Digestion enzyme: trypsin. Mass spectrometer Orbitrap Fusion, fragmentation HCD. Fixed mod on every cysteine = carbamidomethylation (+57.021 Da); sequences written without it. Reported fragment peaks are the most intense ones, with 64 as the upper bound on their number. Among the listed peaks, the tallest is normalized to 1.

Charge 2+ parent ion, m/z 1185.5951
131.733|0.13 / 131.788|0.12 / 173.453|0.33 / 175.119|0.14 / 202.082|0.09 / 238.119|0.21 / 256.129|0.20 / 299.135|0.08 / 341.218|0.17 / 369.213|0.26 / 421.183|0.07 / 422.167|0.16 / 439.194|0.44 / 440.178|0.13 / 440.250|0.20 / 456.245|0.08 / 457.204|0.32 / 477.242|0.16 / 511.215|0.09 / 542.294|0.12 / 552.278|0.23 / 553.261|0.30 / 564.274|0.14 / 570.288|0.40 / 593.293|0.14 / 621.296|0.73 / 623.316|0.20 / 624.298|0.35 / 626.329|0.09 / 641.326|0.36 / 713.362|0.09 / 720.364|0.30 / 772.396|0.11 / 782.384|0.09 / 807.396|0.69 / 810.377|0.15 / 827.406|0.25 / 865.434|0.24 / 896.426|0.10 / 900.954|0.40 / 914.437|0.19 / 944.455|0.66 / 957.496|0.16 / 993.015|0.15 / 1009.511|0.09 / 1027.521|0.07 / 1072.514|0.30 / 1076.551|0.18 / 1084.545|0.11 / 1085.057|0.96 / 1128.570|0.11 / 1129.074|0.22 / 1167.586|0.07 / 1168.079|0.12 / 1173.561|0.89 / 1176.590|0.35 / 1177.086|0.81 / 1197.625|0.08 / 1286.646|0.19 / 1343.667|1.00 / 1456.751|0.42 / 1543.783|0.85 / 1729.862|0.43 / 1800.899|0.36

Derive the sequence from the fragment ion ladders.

Since the precursor at m/z 1185.5951 has charge 2+, its neutral mass is 2369.176 Da.

In the y series, reading runs from the C-terminus and begins at water plus a proton (19.018):
y1 175.119: +156.101 = R
y ion 477.242: +302.123 = a stretch that the mass alone does not identify
y ion 564.274: +87.032 = S
y ion 621.296: +57.022 = G
y ion 720.364: +99.068 = V
y ion 807.396: +87.032 = S
y ion 944.455: +137.059 = H
y ion 1072.514: +128.059 = Q
y ion 1173.561: +101.047 = T
y ion 1286.646: +113.085 = L/I
y ion 1343.667: +57.021 = G
y ion 1456.751: +113.084 = L/I
y ion 1543.783: +87.032 = S
y ion 1729.862: +186.079 = W
y ion 1800.899: +71.037 = A
From the end of the y ladder to the whole peptide (MH+): 569.28 = a stretch that the mass alone does not identify

b ladder, starting at 1.007 for a proton, read from the N-terminus:
b2 202.082: +201.075 = maybe N + S; order not shown
b3 299.135: +97.053 = P
b5 457.204: +158.069 = maybe A + S, or G + T; order not shown
b6 570.288: +113.084 = L/I
b7 641.326: +71.038 = A
b8 827.406: +186.080 = W
b9 914.437: +87.031 = S
b10 1027.521: +113.084 = L/I
b11 1084.545: +57.024 = G
b12 1197.625: +113.080 = L/I

From these steps alone: <201.075>P<158.069>LAWSLGLTQHSVGS<302.123>R. L = Leu or Ile.

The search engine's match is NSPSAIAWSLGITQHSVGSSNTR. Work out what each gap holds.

201.075: NS, 201.075 by calculation
158.069: SA, 158.069 by calculation
302.123: SNT, 302.123 by calculation
The whole peptide comes to 2369.172 Da, against 2369.176 measured.

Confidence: confident
Identified fragments:
* 175.119 = y1
* 477.242 = y4
* 564.274 = y5
* 621.296 = y6
* 720.364 = y7
* 807.396 = y8
* 944.455 = y9
* 1072.514 = y10
* 1173.561 = y11
* 1286.646 = y12
* 1343.667 = y13
* 1456.751 = y14
* 1543.783 = y15
* 772.396 = y15++
* 1729.862 = y16
* 865.434 = y16++
* 1800.899 = y17
* 900.954 = y17++
* 957.496 = y18++
* 993.015 = y19++
* 1085.057 = y21++
* 1128.570 = y22++
* 202.082 = b2
* 299.135 = b3
* 457.204 = b5
* 570.288 = b6
* 641.326 = b7
* 827.406 = b8
* 914.437 = b9
* 1027.521 = b10
* 1084.545 = b11
* 1197.625 = b12
* 1076.551 = y21-NH3++
* 439.194 = b5-H2O
* 440.178 = b5-NH3
* 552.278 = b6-H2O
* 553.261 = b6-NH3
* 623.316 = b7-H2O
* 624.298 = b7-NH3
* 810.377 = b8-NH3
* 896.426 = b9-H2O
* 1009.511 = b10-H2O
* 542.294 = a6
* 1176.590 = parent-H2O++
* 1177.086 = parent-NH3++
* 238.119 = internal PSA-H2O
* 256.129 = internal PSA
* 369.213 = internal PSAI
* 440.250 = internal PSAIA
* 626.329 = internal PSAIAW
* 1129.074 = y22++ 13C